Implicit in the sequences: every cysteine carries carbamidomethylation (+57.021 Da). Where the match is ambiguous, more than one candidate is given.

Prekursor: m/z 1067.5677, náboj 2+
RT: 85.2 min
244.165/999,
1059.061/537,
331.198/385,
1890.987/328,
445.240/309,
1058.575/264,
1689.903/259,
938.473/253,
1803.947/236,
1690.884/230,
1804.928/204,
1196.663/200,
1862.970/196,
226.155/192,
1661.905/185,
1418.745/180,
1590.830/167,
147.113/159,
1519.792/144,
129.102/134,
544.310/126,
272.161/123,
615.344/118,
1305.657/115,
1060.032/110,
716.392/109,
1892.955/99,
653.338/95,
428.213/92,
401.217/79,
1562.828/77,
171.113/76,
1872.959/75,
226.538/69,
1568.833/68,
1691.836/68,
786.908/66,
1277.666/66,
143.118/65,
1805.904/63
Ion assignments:
147.11 → y(1)
244.17 → y(2)
331.20 → y(3)
445.24 → y(4)
544.31 → y(5)
615.34 → y(6)
716.39 → y(7)
1196.66 → y(12)
1568.83 → y(15)
1862.97 → y(17)
171.11 → b(2)
272.16 → b(3)
938.47 → b(8)
1305.66 → b(12)
1418.75 → b(13)
1519.79 → b(14)
1590.83 → b(15)
1689.90 → b(16)
1803.95 → b(17)
1890.99 → b(18)
129.10 → y(1)-H2O
226.16 → y(2)-H2O
428.21 → y(4)-NH3
401.22 → b(4)-H2O
786.91 → b(15)-H2O++
1872.96 → b(18)-H2O
143.12 → a(2)
1277.67 → a(12)
1562.83 → a(15)
1661.91 → a(16)
1058.58 → precursor-H2O++
1059.06 → precursor-NH3++
Peptide call: GLTFFSERPGNVLTAVNSPK
Reliability: 0.99
Elemental formula: C96H152N26O29
Calculated mass: 2133.1219 Da
Mass error: -0.5 ppm
Backbone bonds with an ion: 12 of 19
Protein: Serine-pyruvate aminotransferase/archaeal aspartate aminotransferase (Ferpe_0342, H9UAE0)
Species: Fervidobacterium pennivorans
Measured neutral mass: 2133.121 Da
Termini: one end was not made by the enzyme
Order taken from the database: G1-L2, S6-R8, P9-V12

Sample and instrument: Sample from Fervidobacterium pennivorans DSM 9078. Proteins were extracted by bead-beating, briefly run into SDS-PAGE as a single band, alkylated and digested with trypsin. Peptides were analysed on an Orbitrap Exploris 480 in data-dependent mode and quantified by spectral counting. The sample: strain: DSM 9078; genome: CP003260. Protease: trypsin. The instrument was Orbitrap Exploris 480.